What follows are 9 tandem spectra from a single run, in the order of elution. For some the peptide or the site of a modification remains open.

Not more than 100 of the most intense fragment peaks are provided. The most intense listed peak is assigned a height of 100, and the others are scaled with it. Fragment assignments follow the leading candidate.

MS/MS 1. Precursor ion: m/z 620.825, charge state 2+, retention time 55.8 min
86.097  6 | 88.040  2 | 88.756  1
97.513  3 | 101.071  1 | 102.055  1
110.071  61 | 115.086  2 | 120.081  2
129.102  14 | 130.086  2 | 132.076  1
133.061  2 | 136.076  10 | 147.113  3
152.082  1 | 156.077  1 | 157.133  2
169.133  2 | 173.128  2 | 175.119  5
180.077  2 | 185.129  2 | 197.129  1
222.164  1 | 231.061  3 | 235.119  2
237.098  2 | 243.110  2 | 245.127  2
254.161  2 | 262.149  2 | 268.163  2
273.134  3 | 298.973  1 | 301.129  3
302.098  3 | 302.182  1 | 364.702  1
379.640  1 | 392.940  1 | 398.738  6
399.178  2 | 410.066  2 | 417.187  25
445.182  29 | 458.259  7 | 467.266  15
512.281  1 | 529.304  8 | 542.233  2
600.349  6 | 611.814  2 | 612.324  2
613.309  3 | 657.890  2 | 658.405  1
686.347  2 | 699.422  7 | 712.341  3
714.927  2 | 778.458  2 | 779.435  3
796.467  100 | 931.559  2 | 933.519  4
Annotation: 175.119 [y1]; 262.149 [y2]; 529.304 [y5]; 600.349 [y6]; 699.422 [y7]; 796.467 [y8]; 398.738 [y8(2+)]; 933.519 [y9]; 467.266 [y9(2+)]; 445.182 [b4]; 542.233 [b5]; 712.341 [b7]; 245.127 [y2-NH3]; 512.281 [y5-NH3]; 778.458 [y8-H2O]; 779.435 [y8-NH3]; 458.259 [y9-H2O(2+)]; 417.187 [a4]; 611.814 [p-H2O(2+)]; 169.133 [internal PV-CO]; 197.129 [internal PV]; 235.119 [internal HP]; 268.163 [internal PVA]; 273.134 [internal YH-CO]; 301.129 [internal YH]; 86.097 [immonium L/I]; 110.071 [immonium H]; 136.076 [immonium Y]
Suggested sequence: SGYHPVAPLGSR
ID confidence: 0.99
Mods: none; Theoretical neutral mass: 1239.6360 Da; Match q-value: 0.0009; Protein: tRNA N(3)-cytidine methyltransferase METTL8, mitochondrial (METTL8, Q9H825); Peptide ends: one end was not made by the enzyme; Stretches of unproven order: S1-Y3, P8-G10

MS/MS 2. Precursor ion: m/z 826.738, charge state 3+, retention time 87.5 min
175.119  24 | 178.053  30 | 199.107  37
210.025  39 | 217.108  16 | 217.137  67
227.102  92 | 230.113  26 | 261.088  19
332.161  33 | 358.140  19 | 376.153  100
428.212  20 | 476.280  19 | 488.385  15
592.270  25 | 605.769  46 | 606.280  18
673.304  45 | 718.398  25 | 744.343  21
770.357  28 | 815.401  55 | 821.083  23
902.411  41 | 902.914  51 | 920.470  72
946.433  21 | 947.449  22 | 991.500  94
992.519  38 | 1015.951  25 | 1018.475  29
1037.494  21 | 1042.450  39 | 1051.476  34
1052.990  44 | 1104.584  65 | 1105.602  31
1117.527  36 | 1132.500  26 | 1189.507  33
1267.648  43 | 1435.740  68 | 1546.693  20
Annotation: 175.119 [y1]; 476.280 [y4]; 718.398 [y6]; 920.470 [y8]; 991.500 [y9]; 1104.584 [y10]; 1267.648 [y11]; 1435.740 [y13]; 1052.990 [y18(2+)]; 1042.450 [b8]; 605.769 [b10(2+)]; 770.357 [b13-H2O(2+)]; 217.137 [a2]; 332.161 [internal PAY]
Suggested sequence: MLKC[+57.0215]NEEHPAYLASDEITTVR via the M+1 peak
ID confidence: 0.90
Mods: carbamidomethylation on C4; Theoretical neutral mass: 2476.1726 Da; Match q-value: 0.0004; Protein: Dynamin-like GTPase OPA1, mitochondrial (OPA1, O60313); Stretches of unproven order: M1-K3, C4-H8, P9-A10, S14-D15, E16-I17, T18-V20

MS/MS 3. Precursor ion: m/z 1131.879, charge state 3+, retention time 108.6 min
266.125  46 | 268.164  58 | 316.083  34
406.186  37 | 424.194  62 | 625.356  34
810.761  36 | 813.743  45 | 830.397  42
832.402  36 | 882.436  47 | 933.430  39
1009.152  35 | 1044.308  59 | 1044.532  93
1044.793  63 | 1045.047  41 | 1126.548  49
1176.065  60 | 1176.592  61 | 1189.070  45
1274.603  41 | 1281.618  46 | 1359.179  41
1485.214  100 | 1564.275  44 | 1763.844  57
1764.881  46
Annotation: 830.397 [y7]; 1763.844 [y16]; 882.436 [y16(2+)]; 266.125 [b3]; 424.194 [b5]; 1281.618 [b25(2+)]; 406.186 [b5-H2O]; 268.164 [internal VAP]
Suggested sequence: GHASAPYFGKEEPSVAPSSTGKTFQPGSWMPR via the M+2 peak
ID confidence: 0.60

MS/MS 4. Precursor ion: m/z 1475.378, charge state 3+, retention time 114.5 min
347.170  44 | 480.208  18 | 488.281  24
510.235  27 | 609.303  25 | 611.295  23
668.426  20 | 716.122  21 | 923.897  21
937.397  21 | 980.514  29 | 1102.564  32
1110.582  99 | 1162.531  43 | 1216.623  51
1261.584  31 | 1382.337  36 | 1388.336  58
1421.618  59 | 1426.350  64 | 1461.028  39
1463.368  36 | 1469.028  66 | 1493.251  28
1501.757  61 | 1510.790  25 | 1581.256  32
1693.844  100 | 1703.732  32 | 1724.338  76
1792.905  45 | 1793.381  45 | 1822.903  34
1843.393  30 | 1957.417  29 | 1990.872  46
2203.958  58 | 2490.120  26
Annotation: 488.281 [y4]; 1693.844 [y15]; 1110.582 [y20(2+)]; 1216.623 [y22(2+)]; 1581.256 [y28(2+)]; 347.170 [b3]; 510.235 [b4]; 609.303 [b5]; 1162.531 [b10]; 1261.584 [b11]; 1421.618 [b12]; 1703.732 [b15]; 1990.872 [b17]; 480.208 [b8-NH3(2+)]; 1469.028 [p-NH3(3+)]
Suggested sequence: AFQYVETHGEVC[+57.0215]PANWTPDSPTIKPSPAASKEYFQKVNQ via the M+2 peak
ID confidence: 0.70
Other contenders: AFQYVETHGEVC[+57.0215]PAN[+0.9840]WTPDSPTIKPSPAASKEYFQKVNQ via the M+1 peak 0.15
Protein: Thioredoxin-dependent peroxide reductase, mitochondrial (PRDX3, P30048)

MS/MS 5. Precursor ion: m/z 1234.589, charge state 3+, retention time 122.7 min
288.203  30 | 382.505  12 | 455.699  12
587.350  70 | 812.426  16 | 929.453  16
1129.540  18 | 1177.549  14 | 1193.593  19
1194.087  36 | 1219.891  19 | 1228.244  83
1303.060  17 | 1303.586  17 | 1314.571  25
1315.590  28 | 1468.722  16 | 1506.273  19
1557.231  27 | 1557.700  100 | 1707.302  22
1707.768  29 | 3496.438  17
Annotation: 288.203 [y2]; 587.350 [y5]; 1193.593 [y21(2+)]; 1557.700 [y27(2+)]; 812.426 [b8]; 1314.571 [b12]; 1557.231 [b28(2+)]; 1228.244 [p-NH3(3+)]; 1194.087 [y21(2+) M+1]
Suggested sequence: ATSLGRPEEEEDELAHRC[+57.0215]SSFMAPPVTDLGELR via the M+2 peak
ID confidence: 0.60

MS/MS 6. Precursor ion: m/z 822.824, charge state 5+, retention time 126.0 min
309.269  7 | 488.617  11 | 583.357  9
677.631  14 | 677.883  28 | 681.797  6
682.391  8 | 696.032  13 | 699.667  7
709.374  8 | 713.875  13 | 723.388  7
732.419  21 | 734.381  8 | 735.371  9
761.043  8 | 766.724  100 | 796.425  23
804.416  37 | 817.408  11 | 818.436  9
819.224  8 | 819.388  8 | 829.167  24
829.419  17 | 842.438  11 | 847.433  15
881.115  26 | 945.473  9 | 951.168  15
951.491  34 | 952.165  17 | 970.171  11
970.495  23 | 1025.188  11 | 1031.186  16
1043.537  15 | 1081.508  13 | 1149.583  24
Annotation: 732.419 [y13(2+)]; 488.617 [y13(3+)]; 1043.537 [y18(2+)]; 696.032 [y18(3+)]; 734.381 [y19(3+)]; 1149.583 [y20(2+)]; 766.724 [y20(3+)]; 804.416 [y21(3+)]; 847.433 [y22(3+)]; 881.115 [y23(3+)]; 951.168 [y25(3+)]; 970.171 [y26(3+)]; 682.391 [b7]; 796.425 [b8]
Suggested sequence: LQQGLAANPSGYGPLTELPDWSYADGRPAPPMKGQLRR via the M+2 peak
ID confidence: 0.90
Mods: none; Theoretical neutral mass: 4107.0749 Da; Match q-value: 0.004; Protein: Large ribosomal subunit protein mL52 (MRPL52, Q86TS9); Stretches of unproven order: L1-A7, P9-Y12, P14-L15, W21-D25, G26-R38

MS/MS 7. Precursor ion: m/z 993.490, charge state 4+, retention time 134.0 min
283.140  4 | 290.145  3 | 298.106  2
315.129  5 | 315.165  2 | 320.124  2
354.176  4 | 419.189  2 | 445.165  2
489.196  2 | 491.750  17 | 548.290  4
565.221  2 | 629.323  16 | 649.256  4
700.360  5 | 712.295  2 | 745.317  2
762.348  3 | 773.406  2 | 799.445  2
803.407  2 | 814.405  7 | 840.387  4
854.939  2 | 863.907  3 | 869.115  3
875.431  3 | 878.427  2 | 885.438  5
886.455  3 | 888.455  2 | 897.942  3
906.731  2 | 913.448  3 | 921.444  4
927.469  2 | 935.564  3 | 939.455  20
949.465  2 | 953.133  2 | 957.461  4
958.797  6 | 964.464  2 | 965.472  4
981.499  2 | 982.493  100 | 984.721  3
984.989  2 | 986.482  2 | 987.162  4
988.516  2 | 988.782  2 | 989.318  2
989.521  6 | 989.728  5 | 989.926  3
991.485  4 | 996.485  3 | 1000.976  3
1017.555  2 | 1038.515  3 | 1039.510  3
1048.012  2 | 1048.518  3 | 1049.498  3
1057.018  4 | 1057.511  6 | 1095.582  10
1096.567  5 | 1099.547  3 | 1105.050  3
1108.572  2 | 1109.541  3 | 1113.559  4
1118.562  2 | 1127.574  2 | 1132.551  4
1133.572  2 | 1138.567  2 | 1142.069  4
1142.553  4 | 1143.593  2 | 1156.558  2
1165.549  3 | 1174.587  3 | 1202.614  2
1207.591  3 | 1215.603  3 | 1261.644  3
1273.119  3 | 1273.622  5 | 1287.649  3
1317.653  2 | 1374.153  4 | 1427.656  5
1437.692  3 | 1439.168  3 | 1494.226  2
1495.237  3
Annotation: 290.145 [y2]; 419.189 [y3]; 629.323 [y5]; 315.165 [y5(2+)]; 700.360 [y6]; 814.405 [y7]; 885.438 [y8]; 982.493 [y9]; 491.750 [y9(2+)]; 1095.582 [y10]; 548.290 [y10(2+)]; 886.455 [y25(3+)]; 315.129 [b3]; 565.221 [b5]; 712.295 [b6]; 840.387 [b7]; 939.455 [b8]; 1165.549 [b10]; 1427.656 [b12]; 863.907 [b15(2+)]; 913.448 [b16(2+)]; 1057.018 [b19(2+)]; 1113.559 [b20(2+)]; 1142.069 [b21(2+)]; 1215.603 [b22(2+)]; 1273.119 [b23(2+)]; 1437.692 [b26(2+)]; 958.797 [b26(3+)]; 1494.226 [b27(2+)]; 996.485 [b27(3+)]; 965.472 [y9-NH3]; 298.106 [b3-NH3]; 921.444 [b8-H2O]; 1048.012 [b19-H2O(2+)]; 1048.518 [b19-NH3(2+)]; 1105.050 [b20-NH3(2+)]; 1133.572 [b21-NH3(2+)]; 283.140 [internal PAN]; 320.124 [internal FDG]; 354.176 [internal PANA]; 445.165 [internal DSNQ]; 489.196 [internal PEFD]; 1057.511 [b19(2+) M+1]; 1273.622 [b23(2+) M+1]
Suggested sequence: ANEYSFKVPEFDGKNVSSILGFDSNQLPANAPIEDR via the M+2 peak
ID confidence: 0.98
Mods: none; Theoretical neutral mass: 3967.9228 Da; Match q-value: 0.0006; Stretches of unproven order: A1-E3, Y4-S5, P9-E10, G13-N15, S17-I19, S24-Q26, P32-I33, D35-R36

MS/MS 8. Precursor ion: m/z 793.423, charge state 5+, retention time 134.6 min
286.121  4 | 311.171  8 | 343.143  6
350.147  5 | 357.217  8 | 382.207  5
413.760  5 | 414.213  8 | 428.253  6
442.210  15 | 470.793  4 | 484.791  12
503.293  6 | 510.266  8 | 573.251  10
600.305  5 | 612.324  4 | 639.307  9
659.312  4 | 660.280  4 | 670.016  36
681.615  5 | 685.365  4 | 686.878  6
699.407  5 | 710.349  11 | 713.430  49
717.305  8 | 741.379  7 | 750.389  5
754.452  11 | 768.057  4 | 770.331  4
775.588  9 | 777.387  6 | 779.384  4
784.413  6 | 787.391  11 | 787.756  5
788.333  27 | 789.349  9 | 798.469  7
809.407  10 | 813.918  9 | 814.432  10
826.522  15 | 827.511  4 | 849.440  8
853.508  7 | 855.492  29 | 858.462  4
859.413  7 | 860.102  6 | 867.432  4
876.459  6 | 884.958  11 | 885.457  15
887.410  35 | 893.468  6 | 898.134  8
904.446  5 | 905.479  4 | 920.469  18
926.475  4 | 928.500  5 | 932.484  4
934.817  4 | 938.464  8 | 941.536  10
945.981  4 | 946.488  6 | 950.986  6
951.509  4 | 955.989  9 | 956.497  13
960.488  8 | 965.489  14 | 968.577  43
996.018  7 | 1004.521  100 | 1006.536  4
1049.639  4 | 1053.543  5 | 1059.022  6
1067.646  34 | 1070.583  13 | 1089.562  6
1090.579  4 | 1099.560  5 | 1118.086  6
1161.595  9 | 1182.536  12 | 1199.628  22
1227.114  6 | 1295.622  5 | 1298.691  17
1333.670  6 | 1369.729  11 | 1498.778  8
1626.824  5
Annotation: 503.293 [y4]; 713.430 [y6]; 357.217 [y6(2+)]; 826.522 [y7]; 413.760 [y7(2+)]; 941.536 [y8]; 1070.583 [y9]; 1199.628 [y10]; 1298.691 [y11]; 1369.729 [y12]; 685.365 [y12(2+)]; 1498.778 [y13]; 1626.824 [y14]; 813.918 [y14(2+)]; 849.440 [y15(2+)]; 884.958 [y16(2+)]; 920.469 [y17(2+)]; 955.989 [y18(2+)]; 1004.521 [y19(2+)]; 670.016 [y19(3+)]; 1089.562 [y21(2+)]; 1118.086 [y22(2+)]; 1161.595 [y23(2+)]; 1227.114 [y24(2+)]; 1333.670 [y27(2+)]; 965.489 [y29(3+)]; 699.407 [b6]; 798.469 [b7]; 855.492 [b8]; 428.253 [b8(2+)]; 968.577 [b9]; 484.791 [b9(2+)]; 1067.646 [b10]; 1053.543 [y9-NH3]; 741.379 [y13-NH3(2+)]; 996.018 [y19-NH3(2+)]; 1049.639 [b10-H2O]; 286.121 [internal PMG]; 311.171 [internal PAAA]; 343.143 [internal PMGG]; 382.207 [internal PAAAA]; 442.210 [internal PMGGV]; 510.266 [internal PAAAAQ]; 573.251 [internal PMGGVM]; 885.457 [y16(2+) M+1]; 956.497 [y18(2+) M+1]
Suggested sequence: TLKIQDVGLVPMGGVMSGAVPAAAAQEAVEEDIPIAKER via the M+2 peak
ID confidence: 0.99
Mods: none; Theoretical neutral mass: 3960.0700 Da; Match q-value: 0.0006; Protein: Large ribosomal subunit protein bL12m (MRPL12, P52815); Stretches of unproven order: T1-D6, P11-M12, G13-V15, A19-V20, P34-I35, A36-R39

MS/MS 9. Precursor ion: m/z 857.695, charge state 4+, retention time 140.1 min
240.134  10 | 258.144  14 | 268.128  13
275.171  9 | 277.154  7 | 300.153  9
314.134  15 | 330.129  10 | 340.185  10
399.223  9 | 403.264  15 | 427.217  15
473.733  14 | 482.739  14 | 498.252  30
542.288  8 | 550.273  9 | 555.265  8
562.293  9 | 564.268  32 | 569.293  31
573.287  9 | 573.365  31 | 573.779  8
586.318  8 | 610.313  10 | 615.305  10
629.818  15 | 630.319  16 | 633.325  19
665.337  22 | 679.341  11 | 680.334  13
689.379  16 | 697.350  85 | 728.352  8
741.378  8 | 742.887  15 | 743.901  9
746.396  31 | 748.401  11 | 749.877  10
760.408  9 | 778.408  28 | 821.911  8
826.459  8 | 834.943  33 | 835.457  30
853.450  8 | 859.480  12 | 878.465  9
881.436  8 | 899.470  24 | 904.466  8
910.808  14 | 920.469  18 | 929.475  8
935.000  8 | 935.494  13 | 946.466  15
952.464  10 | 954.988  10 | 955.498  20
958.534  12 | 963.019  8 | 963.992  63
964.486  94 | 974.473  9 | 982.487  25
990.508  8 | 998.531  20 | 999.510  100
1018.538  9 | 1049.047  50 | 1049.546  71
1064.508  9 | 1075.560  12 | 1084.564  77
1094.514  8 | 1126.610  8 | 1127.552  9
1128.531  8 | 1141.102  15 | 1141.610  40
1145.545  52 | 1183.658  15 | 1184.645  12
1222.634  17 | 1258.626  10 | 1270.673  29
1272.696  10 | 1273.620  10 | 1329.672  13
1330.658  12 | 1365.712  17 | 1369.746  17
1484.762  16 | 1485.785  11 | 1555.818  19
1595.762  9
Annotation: 275.171 [y2]; 403.264 [y3]; 573.365 [y5]; 835.457 [y7]; 998.531 [y8]; 1126.610 [y9]; 1183.658 [y10]; 1270.673 [y11]; 1369.746 [y12]; 1484.762 [y13]; 742.887 [y13(2+)]; 1555.818 [y14]; 778.408 [y14(2+)]; 834.943 [y15(2+)]; 899.470 [y16(2+)]; 963.992 [y17(2+)]; 999.510 [y18(2+)]; 1049.047 [y19(2+)]; 1084.564 [y20(2+)]; 1141.102 [y21(2+)]; 1222.634 [y22(2+)]; 314.134 [b3]; 427.217 [b4]; 498.252 [b5]; 569.293 [b6]; 697.350 [b7]; 881.436 [b9]; 982.487 [b10]; 1145.545 [b11]; 1258.626 [b12]; 1329.672 [b13]; 258.144 [y2-NH3]; 954.988 [y17-H2O(2+)]; 990.508 [y18-H2O(2+)]; 1075.560 [y20-H2O(2+)]; 679.341 [b7-H2O]; 680.334 [b7-NH3]; 1128.531 [b11-NH3]; 399.223 [a4]; 277.154 [internal YL]; 300.153 [internal VAE]; 330.129 [internal AEE]; 340.185 [internal PEL]; 610.313 [internal PELAAQ]; 633.325 [internal PSTYLA]; 955.498 [y17-H2O(2+) M+1]; 964.486 [y17(2+) M+1]; 1049.546 [y19(2+) M+1]; 1141.610 [y21(2+) M+1]
Suggested sequence: SPELAAQPSTYLAVAEELADVSGKYFDGLKQK via the M+2 peak
ID confidence: 0.98
Mods: none; Theoretical neutral mass: 3424.7402 Da; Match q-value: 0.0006; Protein: Retinol dehydrogenase 13 (RDH13, Q8NBN7); Stretches of unproven order: S1-E3, P8-S9, F26-D27, G28-L29, Q31-K32

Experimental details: The study's record names Homo sapiens and Mus musculus. Digestion of the proteins employed trypsin. Data were collected on Q Exactive.